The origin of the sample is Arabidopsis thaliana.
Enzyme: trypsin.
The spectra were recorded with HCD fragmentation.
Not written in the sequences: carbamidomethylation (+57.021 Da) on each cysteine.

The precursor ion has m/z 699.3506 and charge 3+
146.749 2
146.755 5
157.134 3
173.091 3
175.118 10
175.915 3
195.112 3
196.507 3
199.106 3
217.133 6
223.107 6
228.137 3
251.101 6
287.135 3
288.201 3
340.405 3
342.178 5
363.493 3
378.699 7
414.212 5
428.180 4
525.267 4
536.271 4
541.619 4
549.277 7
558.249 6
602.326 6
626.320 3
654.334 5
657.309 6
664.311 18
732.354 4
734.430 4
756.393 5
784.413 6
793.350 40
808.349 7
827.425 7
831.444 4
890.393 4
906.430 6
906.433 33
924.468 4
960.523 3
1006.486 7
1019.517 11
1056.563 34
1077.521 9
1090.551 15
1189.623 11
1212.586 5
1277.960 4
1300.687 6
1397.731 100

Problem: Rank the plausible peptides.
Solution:
1. YSPTSSNAVVAILEDCTIR [very strong]

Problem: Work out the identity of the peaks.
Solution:
y1	175.118
a2	223.107
b2	251.101
y2	288.201
y4	549.277
int. PTSSNA	558.249
y5	664.311
y6	793.350
b8	808.349
b9-NH3	890.393
y7	906.433
b10	1006.486
y8	1019.517
b11	1077.521
y9	1090.551
y10	1189.623

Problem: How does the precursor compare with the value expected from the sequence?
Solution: Taking 699.3491 as the calculated m/z, the error equals +2.1 ppm.

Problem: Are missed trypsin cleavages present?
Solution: None were missed.

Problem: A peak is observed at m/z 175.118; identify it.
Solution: The peak at m/z 175.118 is y1: the last residue (R), charge 1+.

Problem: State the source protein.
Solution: Transducin/WD40 repeat-like superfamily protein (TWD40-1, F4J0P2), residues 69 to 87; it is shared, with other genes numbering 5.